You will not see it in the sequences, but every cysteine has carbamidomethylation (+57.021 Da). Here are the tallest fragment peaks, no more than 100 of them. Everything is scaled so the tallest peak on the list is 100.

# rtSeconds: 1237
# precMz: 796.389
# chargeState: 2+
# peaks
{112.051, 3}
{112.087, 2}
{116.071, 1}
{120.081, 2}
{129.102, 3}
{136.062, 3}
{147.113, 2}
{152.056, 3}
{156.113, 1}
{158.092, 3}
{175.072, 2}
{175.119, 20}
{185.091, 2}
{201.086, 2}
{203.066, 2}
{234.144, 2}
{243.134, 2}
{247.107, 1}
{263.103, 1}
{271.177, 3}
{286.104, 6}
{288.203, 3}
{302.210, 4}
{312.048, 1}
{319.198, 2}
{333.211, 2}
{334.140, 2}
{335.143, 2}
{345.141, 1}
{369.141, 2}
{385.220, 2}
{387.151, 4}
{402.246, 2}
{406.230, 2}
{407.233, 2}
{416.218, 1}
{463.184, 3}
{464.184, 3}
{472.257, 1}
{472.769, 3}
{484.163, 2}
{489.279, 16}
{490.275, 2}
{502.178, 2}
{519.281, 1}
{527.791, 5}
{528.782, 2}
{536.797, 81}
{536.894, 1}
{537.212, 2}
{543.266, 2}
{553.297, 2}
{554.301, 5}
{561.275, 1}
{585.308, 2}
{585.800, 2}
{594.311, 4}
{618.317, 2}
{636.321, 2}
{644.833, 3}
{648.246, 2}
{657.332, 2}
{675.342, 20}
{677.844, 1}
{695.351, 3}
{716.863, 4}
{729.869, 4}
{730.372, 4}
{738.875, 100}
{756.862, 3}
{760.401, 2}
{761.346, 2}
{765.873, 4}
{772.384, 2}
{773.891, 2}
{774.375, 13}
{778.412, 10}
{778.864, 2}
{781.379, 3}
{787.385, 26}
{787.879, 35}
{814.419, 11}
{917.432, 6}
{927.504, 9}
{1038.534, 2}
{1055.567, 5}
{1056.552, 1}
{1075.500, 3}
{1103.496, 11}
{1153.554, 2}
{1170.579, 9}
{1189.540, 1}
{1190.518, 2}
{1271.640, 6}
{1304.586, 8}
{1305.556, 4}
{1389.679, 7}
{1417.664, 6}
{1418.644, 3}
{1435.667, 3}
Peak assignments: 175.119 y1 +R, 288.203 y2 +L, 402.246 y3 +N, 489.279 y4 +S, 618.317 y5 +E, 675.342 y6 +G, 416.218 y7^2+ +R, 472.769 y8^2+ +L, 536.797 y9^2+ +Q, 594.311 y10^2+ +D, 644.833 y11^2+ +T, 695.351 y12^2+ +T, 738.875 y13^2+ +S, 203.066 b2 +DS, 648.246 b6, 917.432 b8 +LR, 1103.496 b10 +GE, 1190.518 b11 +S, 1304.586 b12 +N, 1417.664 b13 +L, 158.092 y1-NH3, 271.177 y2-NH3, 385.220 y3-NH3, 472.257 y4-NH3, 657.332 y6-H2O, 814.419 y7-NH3, 927.504 y8-NH3, 1055.567 y9-NH3, 527.791 y9-H2O^2+, 1170.579 y10-NH3, 585.308 y10-H2O^2+, 585.800 y10-NH3^2+, 1271.640 y11-NH3, 636.321 y11-NH3^2+, 729.869 y13-H2O^2+, 286.104 b3-H2O, 387.151 b4-H2O, 502.178 b5-H2O, 175.072 a2, 1075.500 a10, 787.385 precursor-H2O^2+, 787.879 precursor-NH3^2+, 345.141 TDQ internal, 112.087 imm R-NH3, 730.372 y13-H2O^2+ 13C
Peptide matches:
1. DSTTDQLRGESNLR, 75%

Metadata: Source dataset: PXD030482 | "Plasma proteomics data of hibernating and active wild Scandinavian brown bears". organism=Ursus arctos arctos. Conditions of this sample: material: blood plasma (EDTA); extract: 50K MWCO filter permeate. Cleavage enzyme: trypsin. Instrument: Q Exactive HF, HCD.